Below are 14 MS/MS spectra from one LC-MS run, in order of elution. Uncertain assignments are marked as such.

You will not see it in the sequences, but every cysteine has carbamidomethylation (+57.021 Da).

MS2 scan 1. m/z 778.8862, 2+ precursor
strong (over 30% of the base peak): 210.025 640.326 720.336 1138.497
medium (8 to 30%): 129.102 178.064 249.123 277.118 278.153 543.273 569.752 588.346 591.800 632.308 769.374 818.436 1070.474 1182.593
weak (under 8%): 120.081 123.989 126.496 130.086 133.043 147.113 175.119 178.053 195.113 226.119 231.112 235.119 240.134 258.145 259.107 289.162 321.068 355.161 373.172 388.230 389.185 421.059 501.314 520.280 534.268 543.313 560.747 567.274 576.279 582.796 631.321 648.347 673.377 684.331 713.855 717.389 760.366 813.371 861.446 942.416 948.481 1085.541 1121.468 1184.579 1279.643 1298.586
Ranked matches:
1) EFPPHSTKPQEMK selected as M+1 (prob. 99%)
Modified residues: none; Calculated mass: 1554.7501 Da; Matched intensity: 38%; Protein match: NACHT, LRR and PYD domains-containing protein 13 (NLRP13, Q86W25); Protein positions: 555-567; Taxon: Homo sapiens
Ion assignments:
m/z 147.113: y1
m/z 278.153: y2
m/z 632.308: y5
m/z 861.446: y7
m/z 948.481: y8
m/z 1085.541: y9
m/z 543.273: y9^2
m/z 1182.593: y10
m/z 591.800: y10^2
m/z 1279.643: y11
m/z 640.326: y11^2
m/z 713.855: y12^2
m/z 277.118: b2
m/z 129.102: y1-18
m/z 130.086: y1-17
m/z 389.185: y3-18
m/z 534.268: y9-18^2
m/z 582.796: y10-18^2
m/z 631.321: y11-18^2
m/z 259.107: b2-18
m/z 249.123: a2
m/z 769.374: precursor-18^2
m/z 355.161: internal-PQE
m/z 648.347: internal-PPHSTK
m/z 120.081: imm(F)

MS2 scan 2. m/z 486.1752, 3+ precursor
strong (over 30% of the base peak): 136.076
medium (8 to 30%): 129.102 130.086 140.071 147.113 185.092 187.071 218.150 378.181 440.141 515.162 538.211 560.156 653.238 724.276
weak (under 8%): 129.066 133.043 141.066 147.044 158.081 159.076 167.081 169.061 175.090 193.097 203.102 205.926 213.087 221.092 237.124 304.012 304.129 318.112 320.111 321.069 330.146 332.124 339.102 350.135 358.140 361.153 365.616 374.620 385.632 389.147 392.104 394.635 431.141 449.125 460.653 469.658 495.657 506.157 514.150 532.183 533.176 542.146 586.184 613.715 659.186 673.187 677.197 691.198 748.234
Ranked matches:
1) ETYGEMADCCAK with a sodium ion in place of a proton (+21.982 Da); the site is not settled (prob. 90%)
Protein match: Albumin (ALB, P02768); Protein positions: 106-117; Taxon: Homo sapiens
Ion assignments:
m/z 147.113: y1
m/z 218.150: y2
m/z 378.181: y3
m/z 538.211: y4
m/z 653.238: y5
m/z 724.276: y6
m/z 532.183: y9^2
m/z 613.715: y10^2
m/z 129.102: y1-18
m/z 130.086: y1-17
m/z 361.153: y3-17
m/z 213.087: b2-18
m/z 203.102: a2
m/z 159.076: internal-AD-28
m/z 187.071: internal-AD
m/z 193.097: internal-YG-28
m/z 221.092: internal-YG
m/z 318.112: internal-MAD
m/z 321.069: internal-CC
m/z 392.104: internal-CCA
m/z 133.043: imm(C(cam))
m/z 136.076: imm(Y)

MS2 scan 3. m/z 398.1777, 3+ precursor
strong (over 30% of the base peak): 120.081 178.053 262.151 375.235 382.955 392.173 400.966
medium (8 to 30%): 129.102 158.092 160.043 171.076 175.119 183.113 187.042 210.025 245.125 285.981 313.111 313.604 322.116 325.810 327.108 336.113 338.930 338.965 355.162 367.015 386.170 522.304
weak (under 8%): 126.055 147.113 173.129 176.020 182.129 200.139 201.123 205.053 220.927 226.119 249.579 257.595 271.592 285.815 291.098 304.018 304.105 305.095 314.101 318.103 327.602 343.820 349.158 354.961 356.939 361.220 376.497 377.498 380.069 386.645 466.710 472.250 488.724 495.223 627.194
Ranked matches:
1) ESSVTEFISR with a calcium ion in place of two protons (+37.947 Da); the site is not settled (prob. 90%)
Protein match: NACHT, LRR and PYD domains-containing protein 5 (NLRP5, P59047); Protein positions: 329-338; Taxon: Homo sapiens
Ion assignments:
m/z 175.119: y1
m/z 262.151: y2
m/z 375.235: y3
m/z 522.304: y4
m/z 488.724: y8^2
m/z 355.162: y9^3
m/z 158.092: y1-17
m/z 245.125: y2-17
m/z 392.173: precursor-18^3
m/z 120.081: imm(F)

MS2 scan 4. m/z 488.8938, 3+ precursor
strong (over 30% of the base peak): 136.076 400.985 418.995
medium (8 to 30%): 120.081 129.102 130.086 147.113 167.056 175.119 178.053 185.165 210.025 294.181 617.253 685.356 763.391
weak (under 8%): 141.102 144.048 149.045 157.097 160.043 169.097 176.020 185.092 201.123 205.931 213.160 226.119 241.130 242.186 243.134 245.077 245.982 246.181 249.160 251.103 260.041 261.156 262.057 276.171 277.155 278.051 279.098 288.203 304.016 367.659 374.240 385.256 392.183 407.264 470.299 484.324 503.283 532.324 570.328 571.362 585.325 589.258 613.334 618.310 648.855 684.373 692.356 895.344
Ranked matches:
1) TRDDEYDYLFK (prob. 99%)
Modified residues: none; Calculated mass: 1463.6569 Da; Matched intensity: 36%
Ion assignments:
m/z 147.113: y1
m/z 294.181: y2
m/z 407.264: y3
m/z 570.328: y4
m/z 685.356: y5
m/z 617.253: b5
m/z 895.344: b7
m/z 129.102: y1-18
m/z 130.086: y1-17
m/z 276.171: y2-18
m/z 277.155: y2-17
m/z 241.130: b2-17
m/z 589.258: a5
m/z 392.183: internal-DYL
m/z 120.081: imm(F)
m/z 136.076: imm(Y)

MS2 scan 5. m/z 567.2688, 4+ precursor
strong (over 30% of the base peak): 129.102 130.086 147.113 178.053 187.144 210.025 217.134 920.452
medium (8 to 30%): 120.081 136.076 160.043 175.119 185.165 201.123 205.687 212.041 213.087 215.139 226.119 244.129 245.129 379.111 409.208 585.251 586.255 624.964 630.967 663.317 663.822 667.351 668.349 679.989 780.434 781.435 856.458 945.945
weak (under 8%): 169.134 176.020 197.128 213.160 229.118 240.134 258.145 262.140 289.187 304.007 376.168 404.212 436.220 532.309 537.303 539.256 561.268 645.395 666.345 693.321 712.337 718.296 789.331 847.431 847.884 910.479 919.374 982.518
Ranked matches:
1) MPFPVNHGASSEDTLLKDAAK and a calcium ion in place of two protons (+37.947 Da), position not fixed by the fragments (prob. 40%)
Ion assignments:
m/z 147.113: y1
m/z 289.187: y3
m/z 404.212: y4
m/z 532.309: y5
m/z 645.395: y6
m/z 847.884: y16^2
m/z 945.945: y18^2
m/z 630.967: y18^3
m/z 679.989: y19^3
m/z 712.337: y20^3
m/z 376.168: b3
m/z 129.102: y1-18
m/z 130.086: y1-17
m/z 201.123: y2-17
m/z 258.145: y5-17^2
m/z 120.081: imm(F)

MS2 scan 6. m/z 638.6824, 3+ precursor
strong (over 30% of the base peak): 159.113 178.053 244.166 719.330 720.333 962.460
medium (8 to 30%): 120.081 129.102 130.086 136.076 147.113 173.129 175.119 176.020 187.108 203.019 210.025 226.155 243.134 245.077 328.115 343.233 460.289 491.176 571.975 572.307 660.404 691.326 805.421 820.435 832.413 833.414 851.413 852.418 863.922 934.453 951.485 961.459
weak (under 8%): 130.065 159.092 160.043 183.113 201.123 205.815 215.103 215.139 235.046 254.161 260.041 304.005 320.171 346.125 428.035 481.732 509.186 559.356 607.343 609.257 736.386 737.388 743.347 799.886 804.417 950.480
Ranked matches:
1) S[Dehydrated]LHTLFGDKLCTVATLR (prob. 15%)
2) SLHTLFGD[Dehydrated]KLCTVATLR (prob. 10%)
3) SLHT[Dehydrated]LFGDKLCTVATLR (prob. 10%)
These differ only in where the modification sits.
Ion assignments under the best match:
m/z 175.119: y1
m/z 460.289: y4
m/z 559.356: y5
m/z 660.404: y6
m/z 820.435: y7
m/z 183.113: b2
m/z 320.171: b3
m/z 120.081: imm(F)

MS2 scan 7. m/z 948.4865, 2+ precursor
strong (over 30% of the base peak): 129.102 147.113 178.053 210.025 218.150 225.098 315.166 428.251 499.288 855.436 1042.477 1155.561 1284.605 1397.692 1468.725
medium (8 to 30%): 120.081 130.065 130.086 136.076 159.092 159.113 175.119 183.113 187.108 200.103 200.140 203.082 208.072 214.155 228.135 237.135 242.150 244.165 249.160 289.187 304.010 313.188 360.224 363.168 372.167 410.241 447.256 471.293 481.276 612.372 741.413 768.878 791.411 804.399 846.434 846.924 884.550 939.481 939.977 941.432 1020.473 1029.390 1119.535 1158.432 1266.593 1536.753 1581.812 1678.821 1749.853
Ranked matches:
1) SVQLAIEITTNSQEAAAK with a sodium ion in place of a proton (+21.982 Da) (unlocalised) (prob. 90%)
Protein match: Major vault protein (MVP, Q14764); Protein positions: 657-674; Taxon: Homo sapiens
Ion assignments:
m/z 147.113: y1
m/z 218.150: y2
m/z 289.187: y3
m/z 360.224: y4
m/z 941.432: y9
m/z 1042.477: y10
m/z 1155.561: y11
m/z 1284.605: y12
m/z 1397.692: y13
m/z 1468.725: y14
m/z 1581.812: y15
m/z 791.411: y15^2
m/z 855.436: y16^2
m/z 187.108: b2
m/z 315.166: b3
m/z 428.251: b4
m/z 499.288: b5
m/z 612.372: b6
m/z 741.413: b7
m/z 1536.753: b14
m/z 1678.821: b16
m/z 1749.853: b17
m/z 129.102: y1-18
m/z 130.086: y1-17
m/z 200.140: y2-18
m/z 1266.593: y12-18
m/z 846.434: y16-18^2
m/z 846.924: y16-17^2
m/z 410.241: b4-18
m/z 481.276: b5-18
m/z 159.113: a2
m/z 471.293: a5
m/z 939.481: precursor-18^2
m/z 939.977: precursor-17^2
m/z 214.155: internal-QL-28
m/z 228.135: internal-VQ
m/z 242.150: internal-QL
m/z 313.188: internal-QLA

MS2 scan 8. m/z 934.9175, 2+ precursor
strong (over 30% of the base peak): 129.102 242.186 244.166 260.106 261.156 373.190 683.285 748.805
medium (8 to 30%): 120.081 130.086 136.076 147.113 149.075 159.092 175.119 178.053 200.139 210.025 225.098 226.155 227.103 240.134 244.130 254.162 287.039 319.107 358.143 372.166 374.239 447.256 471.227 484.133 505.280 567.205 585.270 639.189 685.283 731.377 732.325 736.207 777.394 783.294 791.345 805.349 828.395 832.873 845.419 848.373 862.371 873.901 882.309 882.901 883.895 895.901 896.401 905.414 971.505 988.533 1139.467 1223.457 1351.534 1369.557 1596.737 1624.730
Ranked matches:
1) MQLKPMEINPEMLNK with an iron(III) ion in place of three protons (+52.911 Da) (unlocalised) (prob. 90%)
Protein match: Ubiquitin carboxyl-terminal hydrolase isozyme L1 (UCHL1, P09936); Protein positions: 1-15; Taxon: Homo sapiens
Ion assignments:
m/z 147.113: y1
m/z 261.156: y2
m/z 374.239: y3
m/z 505.280: y4
m/z 260.106: b2
m/z 373.190: b3
m/z 971.505: b8
m/z 129.102: y1-18
m/z 130.086: y1-17
m/z 244.130: y2-17
m/z 1351.534: y11-17
m/z 358.143: internal-PME
m/z 471.227: internal-PMEI
m/z 585.270: internal-PMEIN

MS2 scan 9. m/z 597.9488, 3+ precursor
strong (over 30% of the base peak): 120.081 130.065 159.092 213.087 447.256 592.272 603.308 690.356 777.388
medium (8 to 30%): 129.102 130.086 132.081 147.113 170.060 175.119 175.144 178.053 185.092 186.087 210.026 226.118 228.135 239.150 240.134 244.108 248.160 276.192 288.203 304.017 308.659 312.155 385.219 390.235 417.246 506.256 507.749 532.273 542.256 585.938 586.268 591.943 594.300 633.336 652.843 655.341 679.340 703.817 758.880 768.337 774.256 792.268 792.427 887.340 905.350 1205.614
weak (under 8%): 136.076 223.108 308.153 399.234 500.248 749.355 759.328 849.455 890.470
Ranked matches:
1) QKEGYGDALLFDELR and a potassium ion in place of a proton (+37.956 Da), position not fixed by the fragments (prob. 90%)
Protein match: Inactive protein-arginine deiminase type-6 (PADI6, Q6TGC4); Protein positions: 518-532; Taxon: Homo sapiens
Ion assignments:
m/z 175.119: y1
m/z 288.203: y2
m/z 417.246: y3
m/z 532.273: y4
m/z 679.340: y5
m/z 792.427: y6
m/z 703.817: y12^2
m/z 768.337: y13^2
m/z 399.234: y3-18
m/z 239.150: b2-18
m/z 240.134: b2-17
m/z 120.081: b2-18^2
m/z 185.092: b3-17^2
m/z 591.943: precursor-18^3
m/z 592.272: precursor-17^3
m/z 136.076: imm(Y)

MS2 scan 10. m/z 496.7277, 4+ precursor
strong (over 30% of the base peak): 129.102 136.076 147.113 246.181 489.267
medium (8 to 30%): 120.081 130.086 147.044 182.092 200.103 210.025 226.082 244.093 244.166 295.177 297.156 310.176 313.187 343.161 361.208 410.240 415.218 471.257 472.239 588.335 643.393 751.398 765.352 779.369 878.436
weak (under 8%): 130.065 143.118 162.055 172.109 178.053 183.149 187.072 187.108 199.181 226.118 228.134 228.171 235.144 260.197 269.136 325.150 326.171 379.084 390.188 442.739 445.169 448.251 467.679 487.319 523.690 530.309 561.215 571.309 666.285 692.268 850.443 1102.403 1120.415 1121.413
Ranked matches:
1) QAIPLDENEGIYVQDVK plus an iron(III) ion in place of three protons (+52.911 Da), site not determined (prob. 90%)
Protein match: Major vault protein (MVP, Q14764); Protein positions: 378-394; Taxon: Homo sapiens
Ion assignments:
m/z 147.113: y1
m/z 246.181: y2
m/z 361.208: y3
m/z 489.267: y4
m/z 588.335: y5
m/z 751.398: y6
m/z 200.103: b2
m/z 313.187: b3
m/z 410.240: b4
m/z 1120.415: b10
m/z 129.102: y1-18
m/z 130.086: y1-17
m/z 228.171: y2-18
m/z 471.257: y4-18
m/z 472.239: y4-17
m/z 571.309: y5-17
m/z 182.092: b2-18
m/z 295.177: b3-18
m/z 1102.403: b10-18
m/z 172.109: a2
m/z 187.072: internal-EG
m/z 226.082: internal-EN-18
m/z 228.134: internal-VQ
m/z 244.093: internal-EN
m/z 343.161: internal-VQD
m/z 379.084: internal-PLD[Cation:Fe]
m/z 136.076: imm(Y)
m/z 1121.413: b10+i

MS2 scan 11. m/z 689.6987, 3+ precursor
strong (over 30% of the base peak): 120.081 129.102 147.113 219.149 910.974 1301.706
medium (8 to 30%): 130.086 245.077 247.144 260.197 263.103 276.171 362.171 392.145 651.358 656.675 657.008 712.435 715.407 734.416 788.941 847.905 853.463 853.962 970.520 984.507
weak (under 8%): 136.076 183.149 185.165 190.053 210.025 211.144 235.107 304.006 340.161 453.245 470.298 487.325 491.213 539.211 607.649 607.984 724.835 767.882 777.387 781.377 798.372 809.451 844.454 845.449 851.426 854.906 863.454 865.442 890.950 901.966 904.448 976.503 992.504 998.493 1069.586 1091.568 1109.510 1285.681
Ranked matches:
1) VFDEFKPLVEEPQNLIK + a sodium ion in place of a proton (+21.982 Da) (site open) (prob. 90%)
Protein match: Albumin (ALB, P02768); Protein positions: 397-413; Taxon: Homo sapiens
Ion assignments:
m/z 147.113: y1
m/z 260.197: y2
m/z 487.325: y4
m/z 712.435: y6
m/z 863.454: y7
m/z 992.504: y8
m/z 1091.568: y9
m/z 1301.706: y11
m/z 651.358: y11^2
m/z 715.407: y12^2
m/z 788.941: y13^2
m/z 853.463: y14^2
m/z 910.974: y15^2
m/z 607.649: y15^3
m/z 984.507: y16^2
m/z 656.675: y16^3
m/z 247.144: b2
m/z 362.171: b3
m/z 491.213: b4
m/z 847.905: b14^2
m/z 904.448: b15^2
m/z 129.102: y1-18
m/z 130.086: y1-17
m/z 470.298: y4-17
m/z 845.449: y7-18
m/z 844.454: y14-18^2
m/z 901.966: y15-18^2
m/z 219.149: a2
m/z 183.149: internal-PL-28
m/z 211.144: internal-PL
m/z 235.107: internal-FD-28
m/z 245.077: internal-DE
m/z 263.103: internal-FD
m/z 276.171: internal-FK
m/z 340.161: internal-PQN
m/z 392.145: internal-FDE
m/z 453.245: internal-PQNL
m/z 539.211: internal-FDEF
m/z 120.081: imm(F)
m/z 607.984: y15^3+i
m/z 657.008: y16^3+i
m/z 853.962: y14^2+i

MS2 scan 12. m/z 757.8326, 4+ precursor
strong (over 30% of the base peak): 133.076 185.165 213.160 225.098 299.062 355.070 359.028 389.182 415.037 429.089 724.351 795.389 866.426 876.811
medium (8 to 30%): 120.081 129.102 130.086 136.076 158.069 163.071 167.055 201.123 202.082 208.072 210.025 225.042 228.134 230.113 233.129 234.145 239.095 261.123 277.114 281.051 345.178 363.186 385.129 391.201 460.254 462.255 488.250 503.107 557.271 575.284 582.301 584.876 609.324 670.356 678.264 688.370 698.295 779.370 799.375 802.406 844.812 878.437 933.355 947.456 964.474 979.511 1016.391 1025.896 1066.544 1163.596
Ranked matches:
1) SHCIAEVENDEM[Oxidation]PADLPSLAADFVESK, carrying a potassium ion in place of a proton (+37.956 Da) at an undetermined site (prob. 90%)
Protein match: Albumin (ALB, P02768); Protein positions: 311-337; Taxon: Homo sapiens
Ion assignments:
m/z 234.145: y2
m/z 363.186: y3
m/z 462.255: y4
m/z 609.324: y5
m/z 724.351: y6
m/z 795.389: y7
m/z 866.426: y8
m/z 979.511: y9
m/z 1066.544: y10
m/z 1163.596: y11
m/z 582.301: y11^2
m/z 225.098: b2
m/z 385.129: b3
m/z 698.295: b6
m/z 876.811: b15^2
m/z 933.355: b16^2
m/z 129.102: y1-18
m/z 130.086: y1-17
m/z 345.178: y3-18
m/z 1016.391: b18-18^2
m/z 120.081: imm(F)

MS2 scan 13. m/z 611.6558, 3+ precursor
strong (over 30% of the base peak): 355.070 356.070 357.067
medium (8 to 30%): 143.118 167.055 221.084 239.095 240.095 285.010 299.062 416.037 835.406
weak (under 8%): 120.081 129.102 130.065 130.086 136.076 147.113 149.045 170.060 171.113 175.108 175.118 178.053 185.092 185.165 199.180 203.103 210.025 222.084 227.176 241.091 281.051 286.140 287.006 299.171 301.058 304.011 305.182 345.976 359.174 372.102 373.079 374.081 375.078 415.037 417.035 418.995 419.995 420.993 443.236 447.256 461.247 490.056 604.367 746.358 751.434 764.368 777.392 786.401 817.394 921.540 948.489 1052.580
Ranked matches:
1) TTANLAVDVIASS[Dehydrated]FGQTR (prob. 15%)
2) TTANLAVDVIAS[Dehydrated]SFGQTR (prob. 15%)
3) TTANLAVDVIASSFGQT[Dehydrated]R (prob. 5%)
These differ only in where the modification sits.
Ion assignments under the best match:
m/z 175.118: y1
m/z 461.247: y4
m/z 764.368: y7
m/z 835.406: y8
m/z 948.489: y9
m/z 203.103: b2
m/z 786.401: b8
m/z 443.236: y4-18
m/z 746.358: y7-18
m/z 817.394: y8-18
m/z 185.092: b2-18
m/z 175.108: a2
m/z 120.081: imm(F)

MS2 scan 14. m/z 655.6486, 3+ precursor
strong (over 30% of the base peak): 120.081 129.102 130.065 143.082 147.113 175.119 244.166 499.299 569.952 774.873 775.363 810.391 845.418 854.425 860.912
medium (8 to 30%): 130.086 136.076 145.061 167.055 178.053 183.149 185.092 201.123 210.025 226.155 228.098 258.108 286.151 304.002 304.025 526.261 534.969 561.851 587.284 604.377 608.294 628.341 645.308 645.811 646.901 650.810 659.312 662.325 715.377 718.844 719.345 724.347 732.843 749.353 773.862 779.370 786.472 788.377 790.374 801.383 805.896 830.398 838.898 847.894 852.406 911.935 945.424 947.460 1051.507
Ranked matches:
1) AADPLNLSFLLDEHFPK with a calcium ion in place of two protons (+37.947 Da); the site is not settled (prob. 40%)
Ion assignments:
m/z 147.113: y1
m/z 244.166: y2
m/z 749.353: y12^2
m/z 805.896: y13^2
m/z 854.425: y14^2
m/z 569.952: y14^3
m/z 911.935: y15^2
m/z 608.294: y15^3
m/z 947.460: y16^2
m/z 143.082: b2
m/z 258.108: b3
m/z 129.102: y1-18
m/z 130.086: y1-17
m/z 226.155: y2-18
m/z 845.418: y14-18^2
m/z 120.081: imm(F)

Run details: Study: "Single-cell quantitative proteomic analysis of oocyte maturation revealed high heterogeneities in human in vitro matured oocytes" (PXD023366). Species: Homo sapiens. Single-cell label-free proteomics compared human oocytes at the germinal vesicle (immature) stage with metaphase II oocytes matured in vitro or in vivo, to describe protein changes during maturation and heterogeneity of in vitro matured oocytes. Several oocytes were often taken from the same donor. The sample: material: oocyte (single cell); time: metaphase II; treatment: in vivo maturation. Digestion enzyme: trypsin. Instrument: Q Exactive HF (fragmentation by HCD).